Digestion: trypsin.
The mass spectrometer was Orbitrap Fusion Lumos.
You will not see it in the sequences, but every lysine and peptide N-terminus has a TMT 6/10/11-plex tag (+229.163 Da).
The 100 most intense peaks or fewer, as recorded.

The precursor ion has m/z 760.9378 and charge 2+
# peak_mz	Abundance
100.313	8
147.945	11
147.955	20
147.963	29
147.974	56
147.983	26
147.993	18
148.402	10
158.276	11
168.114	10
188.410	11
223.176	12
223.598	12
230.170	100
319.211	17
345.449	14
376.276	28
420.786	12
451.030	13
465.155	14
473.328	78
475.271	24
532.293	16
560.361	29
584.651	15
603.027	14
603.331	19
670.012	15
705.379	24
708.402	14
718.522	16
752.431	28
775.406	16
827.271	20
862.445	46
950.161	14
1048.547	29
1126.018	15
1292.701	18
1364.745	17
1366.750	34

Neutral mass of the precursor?
M = (m/z − 1.00728) × 2 = 1519.861 Da.

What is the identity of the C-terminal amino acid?
It is lysine (K).

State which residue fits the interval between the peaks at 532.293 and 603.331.
The distance between the peaks is 71.038, which fits the residue mass of alanine (A), 71.037.

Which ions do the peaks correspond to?
whole tag 230.170
y1 376.276
y2 473.328
b3 475.271
b4 532.293
y3 560.361
b5 603.331
precursor-NH3(2+) 752.431
b8 862.445
b10 1048.547

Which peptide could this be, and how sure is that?
SGTGATASVSPK
Conf.: 0.99